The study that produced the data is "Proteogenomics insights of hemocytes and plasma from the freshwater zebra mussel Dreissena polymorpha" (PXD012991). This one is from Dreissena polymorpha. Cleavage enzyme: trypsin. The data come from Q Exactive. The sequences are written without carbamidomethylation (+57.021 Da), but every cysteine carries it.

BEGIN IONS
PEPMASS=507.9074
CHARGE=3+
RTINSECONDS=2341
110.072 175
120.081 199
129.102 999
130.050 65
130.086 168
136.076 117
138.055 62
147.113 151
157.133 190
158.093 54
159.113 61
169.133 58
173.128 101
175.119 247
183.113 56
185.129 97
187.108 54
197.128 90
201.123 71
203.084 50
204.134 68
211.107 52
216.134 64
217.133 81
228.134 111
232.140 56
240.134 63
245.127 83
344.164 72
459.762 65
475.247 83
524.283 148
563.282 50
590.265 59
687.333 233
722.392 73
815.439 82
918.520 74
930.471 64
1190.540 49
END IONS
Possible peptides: {"LAM(+15.99)MEDKYSVYR": "80%", "LAMM(+15.99)EDKYSVYR": "20%"}
These differ only in where the modification sits.
Protein's organism: Dreissena polymorpha
Peak identities, taking the likeliest candidate: Imm-Y at 136.076; a2 at 157.133; y1-NH3 at 158.093; y1 at 175.119; b2 at 185.129; y4 at 524.283; y5 at 687.333; y6 at 815.439; y7 at 930.471; y9 at 1190.540